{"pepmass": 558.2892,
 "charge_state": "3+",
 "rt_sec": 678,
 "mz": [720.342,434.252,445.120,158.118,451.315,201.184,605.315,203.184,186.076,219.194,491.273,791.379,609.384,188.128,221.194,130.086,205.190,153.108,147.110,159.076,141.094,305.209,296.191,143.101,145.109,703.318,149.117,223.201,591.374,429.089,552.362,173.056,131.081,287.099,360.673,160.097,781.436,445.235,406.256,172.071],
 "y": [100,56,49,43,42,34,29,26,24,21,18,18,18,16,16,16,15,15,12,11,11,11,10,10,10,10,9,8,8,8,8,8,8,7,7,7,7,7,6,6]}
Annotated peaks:
ion	m/z
y1	451.32
y2	552.36
y3	609.38
y5	781.44
b1	434.25
b2	491.27
b3	605.32
b4	720.34
b5	791.38
y3-H2O	591.37
y3-H2O 2+	296.19
b4-NH3	703.32
a1	406.26
TG-CO internal	131.08
TG internal	159.08
GN internal	172.07
GD internal	173.06
GND internal	287.10
intact tag	305.21
Suggested sequence: [+304.2054]-EGNDATGDGTK[+304.2054], confident, 99%
Formula: C54[13C]14H113N19[15N]2O27 | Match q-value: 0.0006 | Protein match: Asparagine--tRNA ligase, cytoplasmic (Nars1, F1LPV0) | Position in protein: 23-33 | Measured neutral mass: 1671.846 Da | Order not fixed by the main ion series: G7-D8

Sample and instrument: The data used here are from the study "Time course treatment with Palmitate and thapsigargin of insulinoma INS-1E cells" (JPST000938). Species: Rattus rattus. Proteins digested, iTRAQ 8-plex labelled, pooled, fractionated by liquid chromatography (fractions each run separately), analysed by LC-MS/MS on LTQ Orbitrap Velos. Conditions of this sample: material: INS-1E insulinoma cells; strain: INS-1E. Protease for the digest: trypsin. The measurements used LTQ Orbitrap Velos as the mass spectrometer and HCD for fragmentation.